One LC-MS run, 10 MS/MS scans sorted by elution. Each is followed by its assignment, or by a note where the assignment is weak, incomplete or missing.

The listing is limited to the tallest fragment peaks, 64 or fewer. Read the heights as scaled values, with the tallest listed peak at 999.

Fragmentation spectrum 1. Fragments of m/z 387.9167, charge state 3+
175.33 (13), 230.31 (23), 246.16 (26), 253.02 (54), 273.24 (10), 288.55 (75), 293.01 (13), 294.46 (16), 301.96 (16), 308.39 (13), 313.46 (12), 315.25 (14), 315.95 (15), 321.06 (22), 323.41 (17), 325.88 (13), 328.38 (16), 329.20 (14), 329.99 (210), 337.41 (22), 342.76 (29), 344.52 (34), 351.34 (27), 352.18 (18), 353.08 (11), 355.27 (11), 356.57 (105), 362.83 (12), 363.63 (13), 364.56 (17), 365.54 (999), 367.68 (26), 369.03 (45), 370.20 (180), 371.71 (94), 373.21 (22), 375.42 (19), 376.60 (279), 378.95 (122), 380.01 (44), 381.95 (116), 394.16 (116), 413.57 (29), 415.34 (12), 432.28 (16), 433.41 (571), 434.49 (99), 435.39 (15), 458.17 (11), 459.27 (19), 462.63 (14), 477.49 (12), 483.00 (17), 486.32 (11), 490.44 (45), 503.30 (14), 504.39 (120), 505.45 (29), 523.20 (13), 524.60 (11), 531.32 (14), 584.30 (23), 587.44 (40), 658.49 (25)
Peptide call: K(+229.16)TGAAAGK(+229.16) - low, 60%; (+229.16)-KTGAAAGK(+229.16) - very low, 25%
Too few site-determining ions to place the modification firmly.
Marked peaks (first sequence):
b2^2	230.31
y4^2	288.55
b5^2	329.99
b6-H2O^2	356.57
b6^2	365.54
y1	376.60
p-H2O^3	381.95
b7^2 or y7-H2O^2	394.16
y2	433.41
y2 M+1	434.49
y3	504.39
y3 M+1	505.45
b4	587.44
b5	658.49

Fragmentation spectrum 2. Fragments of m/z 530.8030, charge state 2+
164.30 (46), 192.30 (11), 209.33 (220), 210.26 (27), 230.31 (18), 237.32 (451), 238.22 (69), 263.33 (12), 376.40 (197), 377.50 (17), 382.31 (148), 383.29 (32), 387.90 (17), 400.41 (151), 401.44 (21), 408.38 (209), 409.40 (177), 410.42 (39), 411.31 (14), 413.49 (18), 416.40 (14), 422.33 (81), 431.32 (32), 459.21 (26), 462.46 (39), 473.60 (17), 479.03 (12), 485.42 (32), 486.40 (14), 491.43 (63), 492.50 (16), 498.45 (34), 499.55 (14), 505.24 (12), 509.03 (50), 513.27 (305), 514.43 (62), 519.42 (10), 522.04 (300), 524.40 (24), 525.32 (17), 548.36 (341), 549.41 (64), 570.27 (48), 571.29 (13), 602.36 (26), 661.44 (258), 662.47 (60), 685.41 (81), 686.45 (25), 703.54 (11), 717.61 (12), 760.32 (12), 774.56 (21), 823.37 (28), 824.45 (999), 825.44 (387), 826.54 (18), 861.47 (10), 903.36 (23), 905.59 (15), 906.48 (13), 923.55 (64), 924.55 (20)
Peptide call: HVYLGDK(+229.16) - very high, 99%
Marked peaks:
a2	209.33
b2	237.32
y1	376.40
y1 M+1	377.50
b3-H2O	382.31
b3-H2O M+1	383.29
b3	400.41
b3 M+1	401.44
y6^2	462.46
a4	485.42
y2	491.43
y2 M+1	492.50
b4	513.27
b4 M+1	514.43
p-H2O^2	522.04
y3	548.36
y3 M+1	549.41
b5	570.27
b5 M+1	571.29
y4	661.44
y4 M+1	662.47
b6	685.41
b6 M+1	686.45
y5	824.45
y5 M+1	825.44
y6	923.55
y6 M+1	924.55

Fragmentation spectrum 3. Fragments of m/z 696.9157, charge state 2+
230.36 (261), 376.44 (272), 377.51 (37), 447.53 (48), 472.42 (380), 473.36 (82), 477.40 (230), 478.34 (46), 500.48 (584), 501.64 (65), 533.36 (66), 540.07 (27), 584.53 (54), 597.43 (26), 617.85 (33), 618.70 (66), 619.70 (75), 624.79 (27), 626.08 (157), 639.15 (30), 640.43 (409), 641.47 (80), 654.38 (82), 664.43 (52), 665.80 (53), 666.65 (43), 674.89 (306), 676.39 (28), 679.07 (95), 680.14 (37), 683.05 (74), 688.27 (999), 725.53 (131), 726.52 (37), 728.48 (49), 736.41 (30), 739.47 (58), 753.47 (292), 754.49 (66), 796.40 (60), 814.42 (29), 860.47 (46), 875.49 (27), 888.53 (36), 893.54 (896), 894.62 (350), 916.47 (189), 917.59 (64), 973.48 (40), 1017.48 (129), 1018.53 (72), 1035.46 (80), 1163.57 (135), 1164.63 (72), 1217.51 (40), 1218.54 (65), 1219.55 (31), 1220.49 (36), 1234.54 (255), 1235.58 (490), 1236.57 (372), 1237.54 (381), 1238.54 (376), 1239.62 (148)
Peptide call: K(+229.16)AAPGAEYK(+229.16) - moderate, 65%
Marked peaks:
y1	376.44
y1 M+1	377.51
y6^2	447.53
a3	472.42
b3	500.48
b3 M+1	501.64
b4	597.43
b5	654.38
p-H2O^2	688.27
b6	725.53
b6 M+1	726.52
y4	739.47
y5	796.40
y6-H2O	875.49
y6	893.54
y6 M+1	894.62
b8	1017.48
y8	1035.46

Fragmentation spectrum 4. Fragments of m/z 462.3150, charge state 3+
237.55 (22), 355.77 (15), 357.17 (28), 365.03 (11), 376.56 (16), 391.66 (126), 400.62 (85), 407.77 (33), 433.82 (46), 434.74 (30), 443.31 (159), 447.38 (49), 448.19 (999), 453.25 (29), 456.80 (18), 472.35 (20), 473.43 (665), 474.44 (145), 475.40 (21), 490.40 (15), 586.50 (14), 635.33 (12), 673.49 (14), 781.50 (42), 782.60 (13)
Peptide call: K(+229.16)AVAISLPK(+229.16) - very low, 30%; (+229.16)-KAVAISLPK(+229.16) - very low, 20%
Too few site-determining ions to place the modification firmly.
Marked peaks (first sequence):
y2^2	237.55
b5^2	357.17
b6-H2O^2	391.66
b6^2	400.62
b7-H2O^2	448.19
y2	473.43
y2 M+1	474.44
y4	673.49
b6-H2O	781.50

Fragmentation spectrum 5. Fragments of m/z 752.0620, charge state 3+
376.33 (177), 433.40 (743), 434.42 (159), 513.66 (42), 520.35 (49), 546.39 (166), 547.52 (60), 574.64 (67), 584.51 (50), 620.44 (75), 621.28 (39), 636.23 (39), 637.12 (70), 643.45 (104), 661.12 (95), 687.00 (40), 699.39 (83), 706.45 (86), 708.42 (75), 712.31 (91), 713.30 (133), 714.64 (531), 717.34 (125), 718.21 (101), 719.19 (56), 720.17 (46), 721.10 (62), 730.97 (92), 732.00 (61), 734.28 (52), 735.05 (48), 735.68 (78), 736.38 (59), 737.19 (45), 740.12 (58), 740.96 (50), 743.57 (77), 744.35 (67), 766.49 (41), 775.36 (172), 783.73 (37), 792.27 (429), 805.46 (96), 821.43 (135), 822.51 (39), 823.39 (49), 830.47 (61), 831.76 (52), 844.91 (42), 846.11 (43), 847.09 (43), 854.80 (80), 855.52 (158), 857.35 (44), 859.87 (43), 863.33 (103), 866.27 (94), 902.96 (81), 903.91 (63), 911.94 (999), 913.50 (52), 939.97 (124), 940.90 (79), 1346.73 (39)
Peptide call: QLHPQLLPDDYLDC(+57.02)LGK(+229.16) - very high, 99%
Marked peaks:
y1	376.33
y2	433.40
y2 M+1	434.42
y3	546.39
y3 M+1	547.52
b11^2	661.12
b6-H2O	699.39
y4	706.45
b12-H2O^2	708.42
y10^2	713.30
b6 or b12^2	717.34
b13^2	775.36
y5	821.43
y5 M+1	822.51
b7	830.47
b14^2	854.80
b15^2	911.94
b16^2	939.97

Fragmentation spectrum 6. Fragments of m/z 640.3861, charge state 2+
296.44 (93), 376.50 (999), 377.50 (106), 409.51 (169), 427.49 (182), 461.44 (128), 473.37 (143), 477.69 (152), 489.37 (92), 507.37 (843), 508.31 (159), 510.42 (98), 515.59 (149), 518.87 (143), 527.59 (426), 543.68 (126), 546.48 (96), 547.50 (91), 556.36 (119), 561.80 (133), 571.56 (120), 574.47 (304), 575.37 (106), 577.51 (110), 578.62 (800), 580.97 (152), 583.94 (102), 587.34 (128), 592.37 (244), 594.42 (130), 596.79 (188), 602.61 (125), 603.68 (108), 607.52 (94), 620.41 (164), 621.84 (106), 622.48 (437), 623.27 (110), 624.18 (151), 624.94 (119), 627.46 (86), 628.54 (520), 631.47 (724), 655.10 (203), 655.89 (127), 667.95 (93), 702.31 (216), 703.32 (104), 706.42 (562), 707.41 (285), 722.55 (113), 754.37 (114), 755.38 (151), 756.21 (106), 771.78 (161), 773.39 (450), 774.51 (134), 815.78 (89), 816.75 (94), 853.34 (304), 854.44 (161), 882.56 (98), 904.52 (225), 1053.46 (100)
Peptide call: LISLFQAMK(+229.16) - very high, 99%
Marked peaks:
y1	376.50
y1 M+1	377.50
y5^2 or b4	427.49
y2-H2O	489.37
y2	507.37
y2 M+1	508.31
y7^2	527.59
b5-H2O	556.36
b5	574.47
b5 M+1	575.37
y3	578.62
y8^2	583.94
p-H2O^2	631.47
b6	702.31
b6 M+1	703.32
y4	706.42
y4 M+1	707.41
b7	773.39
b7 M+1	774.51
y5	853.34
y5 M+1	854.44
b8	904.52
y7	1053.46

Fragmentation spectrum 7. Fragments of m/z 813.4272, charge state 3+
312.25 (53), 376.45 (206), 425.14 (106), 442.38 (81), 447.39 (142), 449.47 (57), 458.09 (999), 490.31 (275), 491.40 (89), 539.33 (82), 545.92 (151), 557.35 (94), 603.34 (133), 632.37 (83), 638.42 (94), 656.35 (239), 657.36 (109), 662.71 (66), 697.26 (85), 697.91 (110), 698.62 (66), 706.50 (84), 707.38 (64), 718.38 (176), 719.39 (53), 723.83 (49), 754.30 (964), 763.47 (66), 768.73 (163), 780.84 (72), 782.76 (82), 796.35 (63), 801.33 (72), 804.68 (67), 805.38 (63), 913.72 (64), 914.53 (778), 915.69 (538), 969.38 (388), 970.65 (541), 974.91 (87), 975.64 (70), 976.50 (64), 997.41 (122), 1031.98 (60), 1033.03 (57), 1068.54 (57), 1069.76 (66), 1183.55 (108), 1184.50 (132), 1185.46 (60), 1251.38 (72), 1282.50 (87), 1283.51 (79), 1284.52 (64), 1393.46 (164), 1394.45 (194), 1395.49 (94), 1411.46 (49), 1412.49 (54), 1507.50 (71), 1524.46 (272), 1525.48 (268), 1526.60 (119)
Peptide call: VYLAPDGTSAEYGSIPVDINK(+229.16) - high, 90%
Marked peaks:
y1 or b3	376.45
b4	447.39
y6^2	458.09
y2	490.31
y2 M+1	491.40
y3	603.34
b13^2	662.71
b14-H2O^2	697.26
b14^2	706.50
y4	718.38
y4 M+1	719.39
b15-H2O^2	754.30
y6	914.53
y6 M+1	915.69
b19^2	974.91
b14	1411.46
b14 M+1	1412.49
b15	1524.46
b15 M+1	1525.48

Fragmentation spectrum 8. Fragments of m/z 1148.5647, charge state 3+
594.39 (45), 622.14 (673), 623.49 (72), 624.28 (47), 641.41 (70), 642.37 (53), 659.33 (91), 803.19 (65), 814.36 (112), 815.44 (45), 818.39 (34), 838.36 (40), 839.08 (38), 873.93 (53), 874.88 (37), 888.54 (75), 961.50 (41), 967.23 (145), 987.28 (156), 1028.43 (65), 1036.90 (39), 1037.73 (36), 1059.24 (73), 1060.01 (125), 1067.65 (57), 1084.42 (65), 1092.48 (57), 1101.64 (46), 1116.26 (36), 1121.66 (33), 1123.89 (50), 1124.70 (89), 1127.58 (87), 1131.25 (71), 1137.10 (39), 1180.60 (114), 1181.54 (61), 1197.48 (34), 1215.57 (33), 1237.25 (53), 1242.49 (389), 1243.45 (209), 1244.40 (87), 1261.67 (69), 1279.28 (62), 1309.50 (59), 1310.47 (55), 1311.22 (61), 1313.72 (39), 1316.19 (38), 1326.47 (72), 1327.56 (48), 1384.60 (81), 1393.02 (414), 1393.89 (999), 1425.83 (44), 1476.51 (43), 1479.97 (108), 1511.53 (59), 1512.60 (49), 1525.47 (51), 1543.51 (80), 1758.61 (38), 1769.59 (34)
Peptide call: STGLNSVPSQILEGQWAAQSM(+15.99)PPSFGYSMK(+229.16) - very high, 99%
Marked peaks:
y3	594.39
y9^2	622.14
b7	659.33
y5	814.36
y5 M+1	815.44
y13^2	838.36
y14^2	873.93
y6	961.50
y15^2	967.23
b11	1084.42
b21^2	1101.64
y18^2	1123.89
y8-H2O	1127.58
y19^2	1180.60
b12	1197.48
y20^2	1237.25
y9	1242.49
y9 M+1	1243.45
b13-NH3	1309.50
b13-NH3 M+1	1310.47
b13	1326.47
b13 M+1	1327.56
y23-NH3^2 or y23-H2O^2	1384.60
y23^2	1393.02
y11	1476.51
b15	1511.53
b15 M+1	1512.60
y26^2	1543.51

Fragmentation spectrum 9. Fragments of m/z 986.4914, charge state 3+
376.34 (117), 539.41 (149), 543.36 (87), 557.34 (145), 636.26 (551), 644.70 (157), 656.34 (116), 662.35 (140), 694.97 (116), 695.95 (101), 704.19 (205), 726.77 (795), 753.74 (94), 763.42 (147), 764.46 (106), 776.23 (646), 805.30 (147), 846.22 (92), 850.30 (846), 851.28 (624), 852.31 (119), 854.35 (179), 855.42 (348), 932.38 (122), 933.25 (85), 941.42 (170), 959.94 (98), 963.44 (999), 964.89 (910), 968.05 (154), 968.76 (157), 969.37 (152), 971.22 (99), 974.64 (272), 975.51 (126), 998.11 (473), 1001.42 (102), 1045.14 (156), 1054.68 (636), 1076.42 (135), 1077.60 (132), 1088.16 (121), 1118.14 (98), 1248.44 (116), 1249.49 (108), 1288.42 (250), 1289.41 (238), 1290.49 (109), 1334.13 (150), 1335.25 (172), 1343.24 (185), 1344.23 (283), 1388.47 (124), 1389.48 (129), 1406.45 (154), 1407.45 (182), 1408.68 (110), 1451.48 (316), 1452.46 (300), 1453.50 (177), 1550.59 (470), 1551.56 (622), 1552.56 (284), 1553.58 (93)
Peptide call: (+229.16)-FYDAQFSSLYVGTN(+0.98)GIISTQDFPR selected as M+1 - high, 90%
Marked peaks:
y5	662.35
y13^2	704.19
y14^2	753.74
y6	763.42
y7	850.30
b5	854.35
b13^2	855.42
y8	963.44
b6	1001.42
b17-H2O^2	1045.14
y9	1076.42
y11	1248.44
y11 M+1	1249.49
b9	1288.42
b9 M+1	1289.41
b22-H2O^2	1334.13
b22^2	1343.24
y13	1406.45
b10	1451.48
b10 M+1	1452.46
b11	1550.59

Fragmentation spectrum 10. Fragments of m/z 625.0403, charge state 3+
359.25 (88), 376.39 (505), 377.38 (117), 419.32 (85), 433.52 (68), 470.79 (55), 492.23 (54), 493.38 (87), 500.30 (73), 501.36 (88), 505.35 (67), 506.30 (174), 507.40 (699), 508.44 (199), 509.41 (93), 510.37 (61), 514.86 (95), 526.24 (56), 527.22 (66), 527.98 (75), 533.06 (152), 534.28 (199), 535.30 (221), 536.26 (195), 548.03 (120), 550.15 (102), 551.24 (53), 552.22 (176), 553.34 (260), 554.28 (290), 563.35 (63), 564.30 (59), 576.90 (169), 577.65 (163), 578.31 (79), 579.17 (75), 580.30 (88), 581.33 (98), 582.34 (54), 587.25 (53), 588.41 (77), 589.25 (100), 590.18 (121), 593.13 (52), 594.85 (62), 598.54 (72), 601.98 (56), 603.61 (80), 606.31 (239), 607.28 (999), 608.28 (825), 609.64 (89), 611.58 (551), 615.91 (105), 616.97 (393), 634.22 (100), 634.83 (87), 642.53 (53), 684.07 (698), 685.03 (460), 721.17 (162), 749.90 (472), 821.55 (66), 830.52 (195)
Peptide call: TLPDASLFPVLLVMK(+229.16) - low, 50%
Marked peaks:
y1	376.39
y1 M+1	377.38
y2	507.40
y2 M+1	508.44
y7^2	514.86
y3	606.31
b13^2	684.07
b14^2	749.90

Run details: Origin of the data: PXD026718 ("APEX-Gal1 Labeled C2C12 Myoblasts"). The sample analysed here came from Mus musculus. The sample: strain: C2C12; material: myoblast cells; treatment: APEX-galectin-1 proximity labeling; extract: streptavidin enrichment of biotinylated proteins. The proteins underwent trypsin digestion. Setup: Orbitrap Fusion, CID. Fragment m/z values are accurate only to about 0.5.